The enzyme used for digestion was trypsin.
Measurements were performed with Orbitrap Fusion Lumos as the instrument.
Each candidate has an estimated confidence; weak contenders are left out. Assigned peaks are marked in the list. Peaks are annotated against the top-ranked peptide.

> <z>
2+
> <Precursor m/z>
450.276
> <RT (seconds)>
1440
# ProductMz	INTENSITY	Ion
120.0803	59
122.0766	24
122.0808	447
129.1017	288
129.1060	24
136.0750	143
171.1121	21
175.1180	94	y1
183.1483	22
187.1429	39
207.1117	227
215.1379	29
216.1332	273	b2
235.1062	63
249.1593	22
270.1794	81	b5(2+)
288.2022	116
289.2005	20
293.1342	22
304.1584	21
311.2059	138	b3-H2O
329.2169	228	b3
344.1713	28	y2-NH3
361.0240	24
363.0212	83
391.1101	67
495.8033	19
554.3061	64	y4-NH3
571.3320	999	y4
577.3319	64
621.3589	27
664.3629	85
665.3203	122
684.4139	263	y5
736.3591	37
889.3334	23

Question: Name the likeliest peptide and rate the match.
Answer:
1. SKIPLWR, strong

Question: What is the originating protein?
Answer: Radial spokehead-like protein (SS50377_16655, V6LH27), residues 752 to 758.

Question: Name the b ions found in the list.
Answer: b2, b3 and b5.

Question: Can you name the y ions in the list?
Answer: y1, y4 and y5.

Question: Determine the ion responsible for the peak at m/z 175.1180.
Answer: m/z 175.1180 represents y1, namely the last residue (R), charge 1+.